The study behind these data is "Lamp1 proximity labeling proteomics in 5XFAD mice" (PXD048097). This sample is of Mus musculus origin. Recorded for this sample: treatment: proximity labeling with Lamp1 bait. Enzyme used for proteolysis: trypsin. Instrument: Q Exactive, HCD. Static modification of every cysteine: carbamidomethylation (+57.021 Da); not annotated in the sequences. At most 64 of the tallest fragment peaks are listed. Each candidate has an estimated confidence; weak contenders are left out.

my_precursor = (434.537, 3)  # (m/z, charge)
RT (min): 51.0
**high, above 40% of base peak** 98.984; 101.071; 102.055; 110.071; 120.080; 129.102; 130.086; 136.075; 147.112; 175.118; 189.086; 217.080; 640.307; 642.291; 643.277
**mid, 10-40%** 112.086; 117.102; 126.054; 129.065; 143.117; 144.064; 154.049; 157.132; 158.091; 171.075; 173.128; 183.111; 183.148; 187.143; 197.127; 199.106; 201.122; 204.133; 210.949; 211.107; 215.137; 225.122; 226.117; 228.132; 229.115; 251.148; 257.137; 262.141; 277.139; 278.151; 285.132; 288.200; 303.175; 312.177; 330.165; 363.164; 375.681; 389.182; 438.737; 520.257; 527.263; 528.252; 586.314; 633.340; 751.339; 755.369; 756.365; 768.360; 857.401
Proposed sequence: SELDTIDSQ(deam)HR [high, 95%]
Modified residues: deamidation on Q9; Chemical formula: C52H84N16O23; Calculated mass: 1300.5895 Da; Explained intensity: 29%; Bonds covered: 8 of 10; Precursor neutral mass: 1300.589 Da; Stretches of unproven order: S1-E2, S8-Q9
Fragment ions:
Imm-E: 102.06
Imm-H: 110.07
Imm-R-NH3: 112.09
y1-NH3+: 158.09
y1+: 175.12
a2+: 189.09
b2+: 217.08
y2+: 312.18
b3+: 330.17
y4+: 528.25
y5+: 643.28
y6+: 756.37
y7+: 857.40